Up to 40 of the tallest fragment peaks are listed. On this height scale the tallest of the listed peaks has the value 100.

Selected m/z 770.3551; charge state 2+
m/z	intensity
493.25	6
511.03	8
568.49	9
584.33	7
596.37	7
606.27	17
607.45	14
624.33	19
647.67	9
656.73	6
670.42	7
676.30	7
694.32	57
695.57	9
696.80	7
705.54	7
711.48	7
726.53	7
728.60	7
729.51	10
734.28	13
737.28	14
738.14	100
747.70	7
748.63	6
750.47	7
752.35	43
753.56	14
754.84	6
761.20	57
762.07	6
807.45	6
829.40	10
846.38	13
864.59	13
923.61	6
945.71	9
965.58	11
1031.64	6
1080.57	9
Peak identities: y6 694.32, y7 +I 807.45, y8 +G 864.59, y9 +T 965.58, y10 +D 1080.57, b8 846.38, y4-NH3 493.25, b8-NH3 829.40, precursor-H2O++ 761.20
Proposed peptide: INMTDTGISPM(ox)STR
Conf.: 0.99
Lower-ranked matches: -
Elemental formula: C61H106N18O24S2; Calculated monoisotopic mass: 1538.7069 Da; Intensity explained: 31%; Source protein: Sarcoma antigen 1 (SAGE1, Q9NXZ1); Species: Homo sapiens; Stretches of unproven order: I1-T4, S9-R14

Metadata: Taxonomy: Homo sapiens. Proteolytic enzyme: trypsin. The fragmentation method was CID, and the measurements were made on LTQ Orbitrap Velos. MS2 resolution: low (0.5 m/z tolerance).